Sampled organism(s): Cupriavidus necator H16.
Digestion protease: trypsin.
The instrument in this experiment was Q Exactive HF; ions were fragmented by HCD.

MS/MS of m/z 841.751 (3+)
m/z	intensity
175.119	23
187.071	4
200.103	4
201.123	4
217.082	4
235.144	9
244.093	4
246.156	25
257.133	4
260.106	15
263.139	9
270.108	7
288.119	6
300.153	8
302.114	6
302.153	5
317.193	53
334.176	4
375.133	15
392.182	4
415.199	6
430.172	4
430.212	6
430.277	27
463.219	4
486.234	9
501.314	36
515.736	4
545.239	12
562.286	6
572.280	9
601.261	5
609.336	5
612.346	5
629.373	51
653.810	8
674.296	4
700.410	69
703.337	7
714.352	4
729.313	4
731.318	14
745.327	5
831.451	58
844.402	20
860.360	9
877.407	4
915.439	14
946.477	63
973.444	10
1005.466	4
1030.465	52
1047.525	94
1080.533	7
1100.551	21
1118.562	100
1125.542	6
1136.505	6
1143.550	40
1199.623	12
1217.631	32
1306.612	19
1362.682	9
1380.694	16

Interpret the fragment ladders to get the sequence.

Precursor m/z = 841.751, charge = 3+, neutral mass = 2522.231 Da.

With water plus a proton (19.018) as the starting point, the y ladder from the C-terminus reads:
y1 175.119: +156.101 = R
y2 246.156: +71.037 = A
y3 317.193: +71.037 = A
y4 430.277: +113.084 = L/I
y5 501.314: +71.037 = A
y6 629.373: +128.059 = Q
y7 700.410: +71.037 = A
y8 831.451: +131.041 = M
y9 946.477: +115.026 = D
y10 1047.525: +101.048 = T
y11 1118.562: +71.037 = A
y12 1217.631: +99.069 = V
y13 1380.694: +163.063 = Y
Last y ion to whole peptide (MH+): 1142.54 = unidentified residues

b ions read from the N-terminal end; the starting point is a proton (1.007):
b(n) 302.153: +301.146 = unidentified residues
b(n) 430.212: +128.059 = Q
b(n) 545.239: +115.027 = D
b(n) 731.318: +186.079 = W
b(n) 844.402: +113.084 = L/I
b(n) 915.439: +71.037 = A
b(n) 1030.465: +115.026 = D
b(n) 1143.550: +113.085 = L/I
b(n) 1306.612: +163.062 = Y

So far the sequence reads <gap 301.146>QDWLADLYVATDMAQALAAR, with masses in place of the unread parts. I and L are not distinguished.

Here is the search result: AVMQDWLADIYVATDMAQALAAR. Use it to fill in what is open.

301.146 Da is AVM, whose residues add up to 301.146.
Total: 2522.230 Da calculated, 2522.231 Da from the precursor.

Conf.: 0.99
Peak annotations:
- y1, 175.119
- internal AD, 187.071
- internal AQ, 200.103
- internal TD, 217.082
- internal YV-CO, 235.144
- internal QD, 244.093
- y2, 246.156
- internal MQ, 260.106
- internal YV, 263.139
- internal ATD-H2O, 270.108
- internal ATD, 288.119
- internal LAD, 300.153
- internal DW, 302.114
- b3, 302.153
- y3, 317.193
- internal YVA, 334.176
- internal MQD, 375.133
- internal DIY, 392.182
- internal DWL, 415.199
- internal QDW, 430.172
- b4, 430.212
- y4, 430.277
- internal ADIY, 463.219
- internal DWLA, 486.234
- y5, 501.314
- b5, 545.239
- y6-NH3, 612.346
- y6, 629.373
- y7, 700.410
- b6, 731.318
- y8, 831.451
- b7, 844.402
- b8, 915.439
- y9, 946.477
- b9, 1030.465
- y10, 1047.525
- y11-H2O, 1100.551
- y11, 1118.562
- b10-H2O, 1125.542
- b10, 1143.550
- y12-H2O, 1199.623
- y12, 1217.631
- b11, 1306.612
- y13-H2O, 1362.682
- y13, 1380.694